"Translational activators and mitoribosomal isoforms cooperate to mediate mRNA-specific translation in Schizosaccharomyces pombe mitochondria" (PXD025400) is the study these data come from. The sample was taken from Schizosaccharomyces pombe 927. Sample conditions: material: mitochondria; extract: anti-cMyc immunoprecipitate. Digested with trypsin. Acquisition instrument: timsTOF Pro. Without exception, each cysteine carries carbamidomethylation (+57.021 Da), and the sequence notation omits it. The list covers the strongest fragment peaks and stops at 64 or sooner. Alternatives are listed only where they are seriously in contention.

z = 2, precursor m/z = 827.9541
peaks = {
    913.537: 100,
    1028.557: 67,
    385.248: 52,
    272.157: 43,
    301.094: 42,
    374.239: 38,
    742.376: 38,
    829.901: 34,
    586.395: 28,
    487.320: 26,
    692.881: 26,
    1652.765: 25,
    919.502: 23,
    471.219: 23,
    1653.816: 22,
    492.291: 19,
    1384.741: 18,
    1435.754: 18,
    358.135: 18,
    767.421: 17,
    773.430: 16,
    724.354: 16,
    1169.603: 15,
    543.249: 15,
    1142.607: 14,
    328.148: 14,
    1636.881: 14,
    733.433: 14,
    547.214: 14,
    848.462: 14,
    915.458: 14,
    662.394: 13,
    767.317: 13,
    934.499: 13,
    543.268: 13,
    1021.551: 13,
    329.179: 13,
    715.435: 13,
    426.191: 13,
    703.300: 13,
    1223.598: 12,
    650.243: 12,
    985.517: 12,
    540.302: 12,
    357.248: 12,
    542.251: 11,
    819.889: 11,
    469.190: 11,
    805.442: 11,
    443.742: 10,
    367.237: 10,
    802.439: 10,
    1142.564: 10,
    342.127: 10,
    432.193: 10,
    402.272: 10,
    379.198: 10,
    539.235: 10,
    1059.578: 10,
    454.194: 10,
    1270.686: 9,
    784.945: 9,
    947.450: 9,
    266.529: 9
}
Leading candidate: SLALQNDPTEVIQVK [very high]
Calculated mass: 1653.8938 Da | Precursor error: -0.1 ppm | Cleavages seen: 9 of 14 | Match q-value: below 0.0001 | Neutral mass: 1653.894 Da | Stretches of unproven order: S1-A3, P8-T9, Q13-K15
Explained peaks:
b3: 272.157
a4: 357.248
internal-QND: 358.135
b4-18: 367.237
y3: 374.239
b4: 385.248
internal-LQND: 471.219
y4: 487.320
internal-PTEVI: 540.302
y5: 586.395
y6: 715.435
b7-18: 724.354
b7: 742.376
y8: 913.537
y9: 1028.557
y10: 1142.607
y11: 1270.686
Probably co-isolated: ASCIDSTADAAVVFAR, charge 2, m/z 827.39; its peaks: b4 432.193, y4 492.291, y7 733.433, y8 848.462, y9 919.502